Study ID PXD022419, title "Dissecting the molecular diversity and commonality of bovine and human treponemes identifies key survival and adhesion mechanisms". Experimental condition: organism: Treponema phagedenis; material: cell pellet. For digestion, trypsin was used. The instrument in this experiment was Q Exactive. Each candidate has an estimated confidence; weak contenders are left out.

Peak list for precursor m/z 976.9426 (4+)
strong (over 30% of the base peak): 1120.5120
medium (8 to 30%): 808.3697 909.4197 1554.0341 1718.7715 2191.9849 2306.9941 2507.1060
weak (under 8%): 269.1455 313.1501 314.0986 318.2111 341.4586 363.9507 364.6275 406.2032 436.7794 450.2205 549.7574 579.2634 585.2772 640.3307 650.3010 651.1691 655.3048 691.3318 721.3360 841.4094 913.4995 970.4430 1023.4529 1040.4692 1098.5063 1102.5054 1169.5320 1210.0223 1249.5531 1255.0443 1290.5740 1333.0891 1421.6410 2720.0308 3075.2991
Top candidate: GDASGEKPVEQAASAAEN[+0.9840]SEEKPAEATEPNTSAAESSEK
Confidence: moderate
Runners-up: GDASGEKPVEQAASAAENSEEKPAEATEPNTSAAESSEK picked at isotope +1 - very low
Peaks accounted for (best match):
* 313.1501 = internal PNT
* 450.2205 = y4
* 549.7574 = b11++
* 579.2634 = y5
* 585.2772 = b12++
* 650.3010 = y6
* 655.3048 = b14-H2O++
* 721.3360 = y7
* 808.3697 = y8
* 841.4094 = b9
* 909.4197 = y9
* 970.4430 = b10
* 1023.4529 = y10
* 1098.5063 = b11
* 1102.5054 = y11-H2O
* 1120.5120 = y11
* 1169.5320 = b12
* 1210.0223 = y23-NH3++
* 1249.5531 = y12
* 1333.0891 = y26++
* 1421.6410 = y14
* 1718.7715 = y17
* 2191.9849 = y21
* 2306.9941 = y22
* 2507.1060 = y24